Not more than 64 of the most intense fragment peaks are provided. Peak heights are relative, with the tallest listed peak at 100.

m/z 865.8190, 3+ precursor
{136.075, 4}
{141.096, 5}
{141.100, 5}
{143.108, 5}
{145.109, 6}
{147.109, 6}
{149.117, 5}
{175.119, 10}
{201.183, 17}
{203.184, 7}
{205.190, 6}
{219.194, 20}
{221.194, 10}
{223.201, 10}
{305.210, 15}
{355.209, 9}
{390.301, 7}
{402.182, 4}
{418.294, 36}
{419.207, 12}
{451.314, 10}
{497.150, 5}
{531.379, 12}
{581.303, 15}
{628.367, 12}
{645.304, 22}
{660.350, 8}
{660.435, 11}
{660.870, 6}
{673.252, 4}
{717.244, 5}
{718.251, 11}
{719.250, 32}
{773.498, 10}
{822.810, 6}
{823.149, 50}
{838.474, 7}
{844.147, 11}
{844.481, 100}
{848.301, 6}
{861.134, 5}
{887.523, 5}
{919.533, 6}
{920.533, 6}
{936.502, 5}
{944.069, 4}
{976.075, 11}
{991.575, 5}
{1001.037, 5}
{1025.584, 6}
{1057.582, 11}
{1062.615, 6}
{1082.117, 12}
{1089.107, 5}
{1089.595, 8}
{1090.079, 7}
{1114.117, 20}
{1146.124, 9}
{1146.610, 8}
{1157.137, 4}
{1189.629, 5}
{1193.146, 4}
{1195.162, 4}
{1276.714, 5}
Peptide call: [+304.2054]-ILELM[+15.9949]AAVDEK[+304.2054]IPEPM[+15.9949]R
Certainty: very high, 99%
Elemental formula: C100[13C]14H195N27[15N]2O34S2 | Calculated mass: 2594.4273 Da | Error: +3.0 ppm | Share of listed intensity explained: 46% | Protein match: Elongation factor Tu, chloroplastic (TufA, B7GA11) | Position in protein: 221-237 | Neutral mass: 2594.435 Da | Residues whose order the peaks leave open: V8-D9, E10-K11, P13-E14, P15-M16
Labelled peaks:
175.119: y1
305.210: intact tag
355.209: y3-CH4SO
390.301: a1
402.182: y3-NH3
418.294: b1
419.207: y3
531.379: b2
581.303: y5-CH4SO
645.304: y5
660.435: b3
773.498: b4
844.481: precursor-CH4SO+++
919.533: b11++
920.533: b5
976.075: b12++
991.575: b6
1057.582: y16-CH4SO++
1062.615: b7
1089.107: b14++
1089.595: y16++
1276.714: b9

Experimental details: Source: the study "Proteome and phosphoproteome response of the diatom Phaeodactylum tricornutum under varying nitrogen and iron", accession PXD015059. Origin (species): Phaeodactylum tricornutum. Experimental condition: material: cells. Protease used: trypsin. Instrument | LTQ Orbitrap Velos.